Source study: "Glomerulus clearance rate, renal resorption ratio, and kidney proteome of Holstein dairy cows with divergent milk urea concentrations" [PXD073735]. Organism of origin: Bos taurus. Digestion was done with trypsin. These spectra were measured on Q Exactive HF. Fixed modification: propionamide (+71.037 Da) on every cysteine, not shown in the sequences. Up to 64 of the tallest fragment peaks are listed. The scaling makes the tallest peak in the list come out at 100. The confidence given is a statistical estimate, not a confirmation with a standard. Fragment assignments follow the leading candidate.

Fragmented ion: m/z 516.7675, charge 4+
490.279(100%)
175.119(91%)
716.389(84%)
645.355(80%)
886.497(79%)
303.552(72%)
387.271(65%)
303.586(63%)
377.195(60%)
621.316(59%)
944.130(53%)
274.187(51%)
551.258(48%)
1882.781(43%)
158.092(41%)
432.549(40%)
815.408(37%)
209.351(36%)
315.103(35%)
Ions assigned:
- 175.119: y1 +R
- 274.187: y2 +V
- 387.271: y3 +L
- 645.355: y5 +EE
- 716.389: y6 +A
- 886.497: y8 +GL
- 158.092: y1-NH3
Peptide candidates: {"TKYSLQYYMGLAEELVR": "90%"}
Mods: none
Molecular formula: C94H146N22O28S
Precursor mass error: +0.5 ppm
Matched intensity: 43%
Bonds covered: 6 of 16
Protein: Pyruvate carboxylase, mitochondrial (PC, Q29RK2)
Taxon: Bos taurus
Observed mass: 2063.041 Da
Another precursor seems to contribute: SDLKEEILMLMAR, charge 3, m/z 516.94; its peaks: y3 377.195, y4 490.279, y5 621.316, b7 815.408